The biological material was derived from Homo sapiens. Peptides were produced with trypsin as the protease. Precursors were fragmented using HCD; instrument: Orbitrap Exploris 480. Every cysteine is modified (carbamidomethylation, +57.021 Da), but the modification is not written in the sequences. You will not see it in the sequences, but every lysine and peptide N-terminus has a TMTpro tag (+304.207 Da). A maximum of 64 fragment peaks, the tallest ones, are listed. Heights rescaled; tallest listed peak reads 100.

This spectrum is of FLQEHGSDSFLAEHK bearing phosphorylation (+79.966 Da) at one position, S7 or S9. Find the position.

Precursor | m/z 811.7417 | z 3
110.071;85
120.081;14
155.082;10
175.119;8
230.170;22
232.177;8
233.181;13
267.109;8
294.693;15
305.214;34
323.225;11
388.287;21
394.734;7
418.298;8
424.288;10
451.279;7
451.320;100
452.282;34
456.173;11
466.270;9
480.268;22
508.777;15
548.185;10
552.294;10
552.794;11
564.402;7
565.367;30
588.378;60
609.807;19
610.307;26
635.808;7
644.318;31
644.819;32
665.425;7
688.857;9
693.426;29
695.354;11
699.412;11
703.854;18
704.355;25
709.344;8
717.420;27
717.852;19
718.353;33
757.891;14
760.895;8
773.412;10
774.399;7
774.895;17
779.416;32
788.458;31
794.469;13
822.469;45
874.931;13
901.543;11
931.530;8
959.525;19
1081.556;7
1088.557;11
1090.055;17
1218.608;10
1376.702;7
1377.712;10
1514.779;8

Modification at S9 explains b7++ at 552.294, b8++ at 609.807 and b8 at 1218.608; modification at S7 does not. Localized to S9: FLQEHGSDS(ph)FLAEHK.

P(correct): 99%
Ion assignments: 451.320 (y1); 110.071 (Imm-H); 588.378 (y2); 822.469 (b4); 305.214 (intact tag); 452.282 (b1); 644.819 (b9-H3PO4++ isotope); 788.458 (y4); 644.318 (b9-H3PO4++); 565.367 (b2); 693.426 (b3); 717.420 (y3); 610.307 (b8++ isotope); 480.268 (b5++); 717.852 (b10-H3PO4++); 609.807 (b8++); 959.525 (b5); 294.693 (y2++); 508.777 (b6++); 120.081 (Imm-F); 794.469 (a4); 901.543 (y5); 552.794 (b7++ isotope); 699.412 (y3-H2O); 424.288 (a1); 1377.712 (y10-H3PO4 isotope); 1218.608 (b8); 552.294 (b7++); 688.857 (y10-H3PO4++); 931.530 (a5); 709.344 (y9++); 267.109 (internal EH); 451.279 (y5++); 394.734 (y4++); 774.399 (b11-H3PO4++); 1376.702 (y10-H3PO4); 665.425 (a3)